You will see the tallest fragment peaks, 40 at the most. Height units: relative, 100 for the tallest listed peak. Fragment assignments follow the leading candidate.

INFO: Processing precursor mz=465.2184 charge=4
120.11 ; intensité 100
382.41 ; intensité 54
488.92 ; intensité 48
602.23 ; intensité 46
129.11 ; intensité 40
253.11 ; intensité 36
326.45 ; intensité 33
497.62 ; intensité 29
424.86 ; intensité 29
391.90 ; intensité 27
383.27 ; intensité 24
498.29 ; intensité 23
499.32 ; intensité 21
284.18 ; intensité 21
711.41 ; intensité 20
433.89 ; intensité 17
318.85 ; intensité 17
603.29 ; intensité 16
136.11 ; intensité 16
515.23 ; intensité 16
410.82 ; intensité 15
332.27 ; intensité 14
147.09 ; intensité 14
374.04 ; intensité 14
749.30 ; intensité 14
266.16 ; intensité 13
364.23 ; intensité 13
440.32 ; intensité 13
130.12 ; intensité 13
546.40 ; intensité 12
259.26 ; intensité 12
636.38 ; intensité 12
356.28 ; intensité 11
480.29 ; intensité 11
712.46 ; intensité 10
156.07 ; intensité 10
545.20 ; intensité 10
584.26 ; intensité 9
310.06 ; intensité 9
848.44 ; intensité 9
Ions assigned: 147.09 y1, 284.18 y2, 498.29 y4, 391.90 y6^2, 253.11 b2, 545.20 b4, 602.23 b5, 749.30 b6, 129.11 y1-18, 266.16 y2-18, 480.29 y4-18, 636.38 y5-18, 488.92 y8-18^2, 546.40 y9-18^2, 584.26 b5-18, 120.11 Imm-F, 136.11 Imm-Y, 603.29 b5 M+1
Proposed peptide: DHEYGFDPDKRVDHK
ID confidence: 99%
Mods: none
Elemental formula: C81H116N24O27
Monoisotopic mass: 1856.8442 Da
Mass error: +0.2 ppm
Explained intensity: 54%
Bond coverage: 8 of 14
Residues the ladder does not order: D1-H2, E3-Y4, D7-D9, K10-R11, V12-D13

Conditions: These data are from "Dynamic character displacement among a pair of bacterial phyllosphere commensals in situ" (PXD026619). The study's record names Rhizobium sp. Leaf68 and Sphingomonas sp. Leaf257. The proteins had been digested by trypsin. Instrument: Orbitrap Fusion (fragmentation by HCD). MS2 resolution: low (0.5 m/z tolerance).